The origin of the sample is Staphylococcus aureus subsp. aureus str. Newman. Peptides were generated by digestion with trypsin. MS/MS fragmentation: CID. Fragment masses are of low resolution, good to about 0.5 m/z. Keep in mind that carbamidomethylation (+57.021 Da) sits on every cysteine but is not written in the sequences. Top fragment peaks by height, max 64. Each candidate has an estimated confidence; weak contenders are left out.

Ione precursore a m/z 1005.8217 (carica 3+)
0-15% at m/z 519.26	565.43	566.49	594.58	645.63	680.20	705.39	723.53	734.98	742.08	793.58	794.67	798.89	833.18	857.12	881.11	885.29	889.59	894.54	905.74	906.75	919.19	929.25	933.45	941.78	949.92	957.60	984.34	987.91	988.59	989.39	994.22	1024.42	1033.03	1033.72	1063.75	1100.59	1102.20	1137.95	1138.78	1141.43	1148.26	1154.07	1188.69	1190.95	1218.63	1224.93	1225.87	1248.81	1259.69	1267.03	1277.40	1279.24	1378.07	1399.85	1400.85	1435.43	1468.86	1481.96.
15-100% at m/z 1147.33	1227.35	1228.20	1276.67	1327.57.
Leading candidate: GGFTTVCPMPN[Deamidated]TRPVPDSVEHFEALQK, probability 20%; GGFTTVCPMPNTRPVPDSVEHFEALQ[Deamidated]K, probability 10%
The fragments leave the site open.
Fragment ions (best match):
705.39 → b7-H2O
933.45 → b9-H2O
1033.03 → y18^2
1100.59 → y9
1147.33 → y20^2
1227.35 → y21^2
1276.67 → y22^2
1279.24 → b23^2
1327.57 → y23^2